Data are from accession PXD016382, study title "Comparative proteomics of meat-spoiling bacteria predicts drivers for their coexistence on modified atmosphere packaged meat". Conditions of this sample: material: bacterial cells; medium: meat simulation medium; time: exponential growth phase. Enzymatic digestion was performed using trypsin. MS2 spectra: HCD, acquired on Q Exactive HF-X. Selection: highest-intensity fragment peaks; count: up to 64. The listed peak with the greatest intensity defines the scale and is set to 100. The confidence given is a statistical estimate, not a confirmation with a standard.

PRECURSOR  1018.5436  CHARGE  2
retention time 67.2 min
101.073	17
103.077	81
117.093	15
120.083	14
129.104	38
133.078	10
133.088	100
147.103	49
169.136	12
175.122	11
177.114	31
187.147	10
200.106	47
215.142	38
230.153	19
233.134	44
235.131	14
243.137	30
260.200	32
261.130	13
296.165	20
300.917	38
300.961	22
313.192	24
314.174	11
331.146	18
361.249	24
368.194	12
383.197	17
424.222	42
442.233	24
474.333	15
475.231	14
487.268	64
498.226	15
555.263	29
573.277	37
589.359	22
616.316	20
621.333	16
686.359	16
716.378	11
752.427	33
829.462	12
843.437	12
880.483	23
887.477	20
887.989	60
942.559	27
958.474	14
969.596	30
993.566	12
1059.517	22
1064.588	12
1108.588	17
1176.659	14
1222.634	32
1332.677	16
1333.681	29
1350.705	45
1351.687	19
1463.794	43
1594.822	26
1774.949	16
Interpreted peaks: 260.200: y2+ +KL | 361.249: y3+ +T | 474.333: y4+ +L | 589.359: y5+ +D | 752.427: y6+ +Y | 880.483: y7+ +Q | 993.566: y8+ +I | 1108.588: y9+ +D | 1222.634: y10+ +N | 1350.705: y11+ +Q | 1463.794: y12+ +I | 1594.822: y13+ +M | 243.137: b2+ +EL | 314.174: b3+ +A | 442.233: b4+ +Q | 573.277: b5+ +M | 686.359: b6+ +I | 1332.677: y11-H2O+ | 1333.681: y11-NH3+ | 296.165: b3-H2O+ | 424.222: b4-H2O+ | 555.263: b5-H2O+ | 215.142: a2+ | 313.192: int(LAQ) | 331.146: int(AQM) | 101.073: imm(Q)
Candidate: ELAQMIQNDIQYDLTKL
Certainty: highly likely
Other contenders: none found
PTMs: none
Molecular formula: C89H146N22O30S
Mass error: +21.1 ppm
Explained intensity: 40%
Source protein: Probable cell division protein WhiA (whiA, A0AB35FY62)
Observed mass: 2035.073 Da